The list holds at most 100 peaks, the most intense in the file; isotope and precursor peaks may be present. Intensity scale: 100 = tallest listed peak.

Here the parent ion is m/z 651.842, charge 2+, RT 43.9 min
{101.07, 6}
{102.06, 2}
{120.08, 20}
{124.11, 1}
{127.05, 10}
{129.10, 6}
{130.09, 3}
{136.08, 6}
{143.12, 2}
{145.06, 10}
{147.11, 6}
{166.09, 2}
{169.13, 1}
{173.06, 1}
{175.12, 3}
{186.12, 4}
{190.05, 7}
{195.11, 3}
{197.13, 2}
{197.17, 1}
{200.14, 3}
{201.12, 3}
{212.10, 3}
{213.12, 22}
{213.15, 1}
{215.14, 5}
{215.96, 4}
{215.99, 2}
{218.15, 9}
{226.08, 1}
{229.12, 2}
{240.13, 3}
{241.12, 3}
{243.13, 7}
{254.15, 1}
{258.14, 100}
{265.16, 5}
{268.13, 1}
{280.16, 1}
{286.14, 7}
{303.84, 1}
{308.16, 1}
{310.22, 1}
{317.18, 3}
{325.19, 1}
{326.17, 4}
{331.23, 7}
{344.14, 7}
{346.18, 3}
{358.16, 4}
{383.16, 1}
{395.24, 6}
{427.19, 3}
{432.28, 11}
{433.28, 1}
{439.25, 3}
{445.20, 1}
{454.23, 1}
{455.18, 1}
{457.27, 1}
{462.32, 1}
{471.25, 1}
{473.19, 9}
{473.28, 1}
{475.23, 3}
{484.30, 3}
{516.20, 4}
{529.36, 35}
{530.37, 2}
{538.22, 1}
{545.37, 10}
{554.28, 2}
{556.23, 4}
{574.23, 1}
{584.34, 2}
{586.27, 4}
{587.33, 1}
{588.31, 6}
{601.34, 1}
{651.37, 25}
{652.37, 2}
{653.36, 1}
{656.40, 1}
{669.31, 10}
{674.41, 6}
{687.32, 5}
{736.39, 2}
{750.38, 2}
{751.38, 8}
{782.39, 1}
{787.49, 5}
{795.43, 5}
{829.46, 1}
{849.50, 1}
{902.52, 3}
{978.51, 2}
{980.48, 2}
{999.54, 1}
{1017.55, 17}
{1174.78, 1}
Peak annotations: 147.11 (y1 +K), 218.15 (y2 +A), 331.23 (y3 +L), 432.28 (y4 +T), 545.37 (y5 +L), 674.41 (y6 +E), 787.49 (y7 +L), 902.52 (y8 +D), 1017.55 (y9 +D), 173.06 (b1 +[+57.0215]-D), 286.14 (b2 +I), 516.20 (b4 +DD), 129.10 (y1-H2O), 130.09 (y1-NH3), 200.14 (y2-H2O), 201.12 (y2-NH3), 656.40 (y6-H2O), 999.54 (y9-H2O), 268.13 (b2-H2O), 383.16 (b3-H2O), 145.06 (a1), 258.14 (a2), 197.13 (internal LT-H2O), 215.14 (internal LT), 229.12 (internal ID), 243.13 (internal LE), 344.14 (internal IDD), 358.16 (internal DLE), 471.25 (internal DLEL), 473.19 (internal DDLE), 102.06 (imm E), 433.28 (y4 isotope)
Best hit: [+57.0215]-DIDDLELTLAK
Estimated probability: 85%
Close rivals: none of these (15%)
PTMs: carbamidomethylation on the N-terminus
Bonds covered: 10 of 10
Residues whose order the peaks leave open: none

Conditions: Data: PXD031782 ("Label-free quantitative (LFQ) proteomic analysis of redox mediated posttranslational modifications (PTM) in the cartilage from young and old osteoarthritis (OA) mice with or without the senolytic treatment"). Sample source (organism): Mus musculus. Sample details: strain: C57BL/6; material: knee joint cartilage; health: osteoarthritis (anterior cruciate ligament transection). The sample was digested using trypsin. The measurements were made on Q Exactive HF.